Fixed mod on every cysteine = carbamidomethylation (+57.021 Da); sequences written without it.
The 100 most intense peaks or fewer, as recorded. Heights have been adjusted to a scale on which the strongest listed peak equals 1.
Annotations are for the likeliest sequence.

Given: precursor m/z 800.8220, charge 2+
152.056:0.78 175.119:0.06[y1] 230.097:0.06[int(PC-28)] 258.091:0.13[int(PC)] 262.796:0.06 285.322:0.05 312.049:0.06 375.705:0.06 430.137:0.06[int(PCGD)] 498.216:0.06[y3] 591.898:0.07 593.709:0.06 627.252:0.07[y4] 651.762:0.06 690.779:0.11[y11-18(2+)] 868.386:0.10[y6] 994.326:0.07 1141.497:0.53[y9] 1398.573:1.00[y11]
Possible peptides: {"DSPCGDTQLECYR": "99%"}
Mods: only the fixed ones
Formula: C63H97N19O26S2
Monoisotopic mass: 1599.6294 Da
Source protein: Regulator of nonsense transcripts 1 (smg-2, O76512)
Protein positions: 145-157
Organism: Caenorhabditis elegans
Precursor neutral mass: 1599.629 Da

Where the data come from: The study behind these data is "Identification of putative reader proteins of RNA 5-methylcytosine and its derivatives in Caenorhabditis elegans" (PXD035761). The sample was obtained from Caenorhabditis elegans. Sample conditions: material: whole worm lysate, RNA bait pulldown; time: gravid adult; medium: NGM plates with E. coli HB101. Digestion enzyme: trypsin. Source instrument: Q Exactive. Note that fragments of known charge are reported as if singly charged.